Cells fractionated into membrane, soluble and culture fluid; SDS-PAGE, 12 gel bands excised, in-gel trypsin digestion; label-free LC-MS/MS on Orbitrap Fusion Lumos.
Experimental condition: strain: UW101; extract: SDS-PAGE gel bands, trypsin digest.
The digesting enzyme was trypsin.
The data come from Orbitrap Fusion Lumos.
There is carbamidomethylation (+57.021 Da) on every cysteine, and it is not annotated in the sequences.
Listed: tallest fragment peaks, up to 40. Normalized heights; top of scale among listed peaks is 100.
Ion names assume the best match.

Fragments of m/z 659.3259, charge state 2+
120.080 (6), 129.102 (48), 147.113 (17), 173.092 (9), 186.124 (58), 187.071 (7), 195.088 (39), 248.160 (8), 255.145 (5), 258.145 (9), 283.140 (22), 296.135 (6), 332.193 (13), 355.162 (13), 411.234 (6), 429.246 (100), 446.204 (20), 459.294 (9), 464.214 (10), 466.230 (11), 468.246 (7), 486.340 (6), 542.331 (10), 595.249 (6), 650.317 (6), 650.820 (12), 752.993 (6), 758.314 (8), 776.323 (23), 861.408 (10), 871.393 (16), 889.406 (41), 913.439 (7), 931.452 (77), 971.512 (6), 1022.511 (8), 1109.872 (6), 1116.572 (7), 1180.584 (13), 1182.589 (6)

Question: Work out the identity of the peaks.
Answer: 147.113 y_1+ +K, 332.193 y_3+ +GQ, 429.246 y_4+ +P, 542.331 y_5+ +I, 1022.511 y_9+, 1180.584 y_11+ +GT, 195.088 b_2+ +HG, 296.135 b_3+ +T, 776.323 b_7+, 889.406 b_8+ +I, 129.102 y_1-H2O+, 258.145 y_2-NH3+, 411.234 y_4-H2O+, 595.249 b_6-H2O+, 758.314 b_7-H2O+, 871.393 b_8-H2O+, 861.408 a_8+, 650.317 prec-H2O++, 283.140 internal PGQ

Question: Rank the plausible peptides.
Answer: HGTTESYIPGQK
Assignment confidence: near certain, 99%
Not ruled out: none

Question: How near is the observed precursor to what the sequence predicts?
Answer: The calculated value is m/z 659.3253, and the resulting error is +0.9 ppm.

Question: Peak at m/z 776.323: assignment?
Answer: It is b_7+ at m/z 776.323: the first 7 residues (HGTTESY), charge 1+.

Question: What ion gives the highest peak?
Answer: m/z 429.246 = y_4+; the last 4 residues (PGQK), charge 1+.